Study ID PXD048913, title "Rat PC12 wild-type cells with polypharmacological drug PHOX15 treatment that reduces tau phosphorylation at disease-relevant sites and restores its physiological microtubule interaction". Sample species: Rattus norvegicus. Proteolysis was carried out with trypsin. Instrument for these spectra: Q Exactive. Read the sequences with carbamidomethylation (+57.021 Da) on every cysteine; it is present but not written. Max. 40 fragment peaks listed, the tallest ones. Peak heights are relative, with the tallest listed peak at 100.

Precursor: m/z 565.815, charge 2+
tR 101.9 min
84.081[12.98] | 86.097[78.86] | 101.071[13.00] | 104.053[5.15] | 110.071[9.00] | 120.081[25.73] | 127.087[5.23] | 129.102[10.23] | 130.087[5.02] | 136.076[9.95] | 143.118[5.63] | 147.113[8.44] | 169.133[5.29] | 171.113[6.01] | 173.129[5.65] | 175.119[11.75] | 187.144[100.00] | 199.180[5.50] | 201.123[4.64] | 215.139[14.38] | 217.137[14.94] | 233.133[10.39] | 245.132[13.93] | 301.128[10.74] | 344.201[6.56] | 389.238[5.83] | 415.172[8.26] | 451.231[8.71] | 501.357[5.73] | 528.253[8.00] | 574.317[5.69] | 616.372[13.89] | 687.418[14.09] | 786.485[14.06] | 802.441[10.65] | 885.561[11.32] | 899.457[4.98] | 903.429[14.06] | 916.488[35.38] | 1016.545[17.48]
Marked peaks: y1 +K 147.11, y3 +LE 389.24, y5 +NL 616.37, y6 +W 802.44, y7 +N 916.49, b2 +TI 215.14, y1-H2O 129.10, y1-NH3 130.09, y7-NH3 899.46, a2 187.14, NW internal 301.13, NWN internal 415.17, INWN internal 528.25, imm K-NH3 84.08, imm L/I 86.10
Assignment: TINWNLLEK
How sure: 99%
Modifications: none | Bond coverage: 5 of 8 | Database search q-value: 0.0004 | Protein match: Protein kinase C delta type (Prkcd, P09215) | Protein positions: 603-611